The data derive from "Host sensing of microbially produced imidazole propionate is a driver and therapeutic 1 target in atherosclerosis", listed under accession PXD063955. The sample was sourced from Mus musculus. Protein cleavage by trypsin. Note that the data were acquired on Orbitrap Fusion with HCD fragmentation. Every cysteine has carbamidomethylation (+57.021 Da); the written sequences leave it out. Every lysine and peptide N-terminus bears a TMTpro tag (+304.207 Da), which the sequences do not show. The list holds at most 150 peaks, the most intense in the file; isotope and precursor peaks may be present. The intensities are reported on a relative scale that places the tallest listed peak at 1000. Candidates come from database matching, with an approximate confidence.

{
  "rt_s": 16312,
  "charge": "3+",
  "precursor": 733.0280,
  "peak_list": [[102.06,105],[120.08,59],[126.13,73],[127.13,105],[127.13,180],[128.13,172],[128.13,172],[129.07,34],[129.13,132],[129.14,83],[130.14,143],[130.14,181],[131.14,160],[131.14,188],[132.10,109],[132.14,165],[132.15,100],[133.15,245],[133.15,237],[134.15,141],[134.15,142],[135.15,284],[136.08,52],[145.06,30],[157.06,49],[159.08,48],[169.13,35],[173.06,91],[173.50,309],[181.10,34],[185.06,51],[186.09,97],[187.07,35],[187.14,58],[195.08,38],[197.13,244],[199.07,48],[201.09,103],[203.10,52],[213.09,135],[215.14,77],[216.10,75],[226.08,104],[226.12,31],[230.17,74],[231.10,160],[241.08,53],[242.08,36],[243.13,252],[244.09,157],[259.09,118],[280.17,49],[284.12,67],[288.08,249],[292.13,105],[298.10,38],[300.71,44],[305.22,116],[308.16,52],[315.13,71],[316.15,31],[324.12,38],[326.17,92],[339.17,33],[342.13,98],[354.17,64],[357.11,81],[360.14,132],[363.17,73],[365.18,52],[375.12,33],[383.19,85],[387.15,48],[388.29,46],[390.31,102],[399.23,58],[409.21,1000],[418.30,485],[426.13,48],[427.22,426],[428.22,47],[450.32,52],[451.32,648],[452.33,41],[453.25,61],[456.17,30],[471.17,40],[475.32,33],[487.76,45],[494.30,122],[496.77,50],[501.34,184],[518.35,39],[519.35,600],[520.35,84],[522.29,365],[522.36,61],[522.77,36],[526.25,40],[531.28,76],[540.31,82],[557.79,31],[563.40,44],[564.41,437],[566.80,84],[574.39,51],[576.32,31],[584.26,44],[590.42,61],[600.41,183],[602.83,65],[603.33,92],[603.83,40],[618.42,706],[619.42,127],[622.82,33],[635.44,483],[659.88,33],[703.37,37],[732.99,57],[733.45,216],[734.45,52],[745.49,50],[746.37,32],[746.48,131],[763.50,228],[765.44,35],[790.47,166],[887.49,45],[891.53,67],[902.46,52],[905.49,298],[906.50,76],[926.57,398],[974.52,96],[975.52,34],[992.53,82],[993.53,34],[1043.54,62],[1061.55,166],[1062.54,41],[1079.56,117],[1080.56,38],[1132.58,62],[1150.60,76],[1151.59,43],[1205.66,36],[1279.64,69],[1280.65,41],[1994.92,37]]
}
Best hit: ITVN(+0.98)GDSSAETEELANEI
Assignment confidence: 95%
Other candidates: none found
Molecular formula: C85[13C]7H150N20[15N]2O39
Error: +0.7 ppm
Explained intensity: 45%
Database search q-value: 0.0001
Organism: Mus musculus
Residues the ladder does not order: N4-G5, T11-I18
Peaks accounted for: {"418.30": "b1", "519.35": "b2", "618.42": "b3", "790.47": "b5", "905.49": "b6", "992.53": "b7", "1079.56": "b8", "1150.60": "b9", "1279.64": "b10", "243.13": "y2-H2O", "428.22": "y4-H2O", "501.34": "b2-H2O", "600.41": "b3-H2O", "887.49": "b6-H2O", "974.52": "b7-H2O", "1061.55": "b8-H2O", "1132.58": "b9-H2O", "390.31": "a1", "590.42": "a3", "288.08": "int(N(+0.98)GD)", "315.13": "int(ANE)", "316.15": "int(TVN(+0.98))", "342.13": "int(ETE-H2O)", "360.14": "int(ETE)", "375.12": "int(N(+0.98)GDS)", "387.15": "int(VN(+0.98)GD)", "102.06": "imm(E)", "305.22": "tag ion", "126.13": "reporter ion", "127.13": "reporter ion", "127.13": "reporter ion", "128.13": "reporter ion", "128.13": "reporter ion", "129.13": "reporter ion", "129.14": "reporter ion", "130.14": "reporter ion", "130.14": "reporter ion", "131.14": "reporter ion", "131.14": "reporter ion", "132.14": "reporter ion", "132.15": "reporter ion", "133.15": "reporter ion", "133.15": "reporter ion", "134.15": "reporter ion", "134.15": "reporter ion", "135.15": "reporter ion", "520.35": "b2 isotope", "619.42": "b3 isotope", "906.50": "b6 isotope", "975.52": "b7-H2O isotope", "993.53": "b7 isotope", "1062.54": "b8-H2O isotope", "1080.56": "b8 isotope", "1151.59": "b9 isotope", "1280.65": "b10 isotope"}